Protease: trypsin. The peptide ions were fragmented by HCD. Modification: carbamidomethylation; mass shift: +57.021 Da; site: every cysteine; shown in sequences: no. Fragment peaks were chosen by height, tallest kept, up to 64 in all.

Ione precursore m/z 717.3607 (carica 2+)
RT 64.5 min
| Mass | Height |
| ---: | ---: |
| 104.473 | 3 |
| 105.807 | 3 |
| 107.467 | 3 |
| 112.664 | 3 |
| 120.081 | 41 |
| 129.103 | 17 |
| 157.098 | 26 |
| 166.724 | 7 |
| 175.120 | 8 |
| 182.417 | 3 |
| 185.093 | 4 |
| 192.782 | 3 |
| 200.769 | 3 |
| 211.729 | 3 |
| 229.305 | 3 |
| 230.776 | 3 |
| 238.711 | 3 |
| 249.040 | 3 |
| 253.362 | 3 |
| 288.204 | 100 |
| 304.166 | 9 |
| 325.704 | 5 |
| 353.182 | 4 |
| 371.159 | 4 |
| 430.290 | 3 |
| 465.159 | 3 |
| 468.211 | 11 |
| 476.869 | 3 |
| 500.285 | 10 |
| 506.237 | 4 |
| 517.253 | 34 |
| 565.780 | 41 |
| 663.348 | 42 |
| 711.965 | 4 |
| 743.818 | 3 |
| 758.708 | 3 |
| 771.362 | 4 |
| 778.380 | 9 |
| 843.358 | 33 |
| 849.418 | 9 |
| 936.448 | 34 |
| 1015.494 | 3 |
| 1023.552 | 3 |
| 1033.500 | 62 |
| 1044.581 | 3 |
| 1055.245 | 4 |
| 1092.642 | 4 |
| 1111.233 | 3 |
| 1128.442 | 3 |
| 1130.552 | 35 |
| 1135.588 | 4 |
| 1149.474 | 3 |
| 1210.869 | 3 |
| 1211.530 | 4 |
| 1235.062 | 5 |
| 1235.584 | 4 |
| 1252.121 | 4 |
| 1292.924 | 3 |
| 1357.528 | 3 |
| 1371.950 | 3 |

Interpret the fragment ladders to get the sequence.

Neutral mass 1432.707 Da (precursor m/z 717.3607, 2+).

The y ladder begins at 19.018 (water plus a proton) and is read from the C-terminus:
y1 175.120: +156.102 = R
y2 288.204: +113.084 = L/I
y4 500.285: +212.081 = perhaps D + P (order unknown)
y5 663.348: +163.063 = Y
y6 778.380: +115.032 = D
y7 849.418: +71.038 = A
y8 936.448: +87.030 = S
y9 1033.500: +97.052 = P
y10 1130.552: +97.052 = P
From the last y ion to the intact peptide (MH+): 303.16 = perhaps F + R (order unknown)

b series, read from the N-terminus, starting from a proton (1.007):
b? 157.098: +156.091 = perhaps R, or G + V (order unknown)
b? 304.166: +147.068 = F

Sequence with mass gaps: (156.091 Da)FPPSADY(212.081 Da)LR. I and L are not distinguished.

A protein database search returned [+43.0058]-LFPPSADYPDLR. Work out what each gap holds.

Gap 156.091 -> [+43.0058]-L (156.090)
Gap 212.081 -> PD (212.080)
Calculated mass 1432.699 Da; observed 1432.707 Da.

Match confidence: secure, 99%
Explained peaks: 288.204: y(2) | 1033.500: y(9) | 663.348: y(5) | 120.081: imm(F) | 565.780: y(10) 2+ | 1130.552: y(10) | 936.448: y(8) | 517.253: y(9) 2+ | 157.098: b(1) | 129.103: a(1) | 468.211: internal PPSAD | 500.285: y(4) | 849.418: y(7) | 778.380: y(6) | 304.166: b(2) | 175.120: y(1) | 353.182: internal PPSA | 371.159: internal PSAD | 185.093: internal PS | 1015.494: y(9)-H2O